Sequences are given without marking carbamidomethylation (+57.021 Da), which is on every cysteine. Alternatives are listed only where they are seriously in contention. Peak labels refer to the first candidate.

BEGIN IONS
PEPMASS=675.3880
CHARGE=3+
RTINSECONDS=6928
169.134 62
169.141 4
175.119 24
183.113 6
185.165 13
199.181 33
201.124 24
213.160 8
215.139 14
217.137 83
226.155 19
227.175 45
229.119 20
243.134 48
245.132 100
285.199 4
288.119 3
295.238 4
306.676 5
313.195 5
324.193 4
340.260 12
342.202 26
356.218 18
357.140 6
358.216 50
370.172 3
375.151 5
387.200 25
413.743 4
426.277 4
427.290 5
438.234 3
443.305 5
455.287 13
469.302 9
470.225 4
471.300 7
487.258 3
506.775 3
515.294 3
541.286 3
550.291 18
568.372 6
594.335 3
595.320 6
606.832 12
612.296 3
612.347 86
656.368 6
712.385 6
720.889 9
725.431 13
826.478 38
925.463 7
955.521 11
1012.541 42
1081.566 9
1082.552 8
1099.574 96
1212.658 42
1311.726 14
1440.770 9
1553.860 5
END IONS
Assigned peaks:
- y1, 175.119
- y3, 387.200
- y4, 515.294
- y5, 612.347
- y5^2, 306.676
- y6, 725.431
- y7, 826.478
- y7^2, 413.743
- y8, 955.521
- y9, 1012.541
- y9^2, 506.775
- y10, 1099.574
- y10^2, 550.291
- y11, 1212.658
- y11^2, 606.832
- y12, 1311.726
- y12^2, 656.368
- y13, 1440.770
- y13^2, 720.889
- y14, 1553.860
- b2, 245.132
- b3, 358.216
- b4, 471.300
- y3-17, 370.172
- y5-18, 594.335
- y5-17, 595.320
- y10-18, 1081.566
- y10-17, 1082.552
- y10-18^2, 541.286
- a2, 217.137
- a4, 443.305
- internal IS-18, 183.113
- internal VI-28, 185.165
- internal LL-28, 199.181
- internal IS, 201.124
- internal VI, 213.160
- internal TL, 215.139
- internal PK, 226.155
- internal LL, 227.175
- internal EV, 229.119
- internal LE, 243.134
- internal GET, 288.119
- internal LEV-18, 324.193
- internal LLL, 340.260
- internal LEV, 342.202
- internal LLE, 356.218
- internal SGET, 375.151
- internal PKPD, 438.234
- internal LLEV, 455.287
- internal LLLE, 469.302
Ranked matches:
1. LMLLLEVISGETLPKPDR: 99%
Mods: none
Precursor neutral mass: 2023.142 Da
Order taken from the database: L1-M2, P16-D17

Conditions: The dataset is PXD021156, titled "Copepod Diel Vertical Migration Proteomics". Recorded for this sample: organism: Pleuromamma xiphias; material: whole body (single copepod); setting: open ocean, subtropical Atlantic, plankton tow. Digestion of the proteins employed trypsin. Setup: Q Exactive, HCD.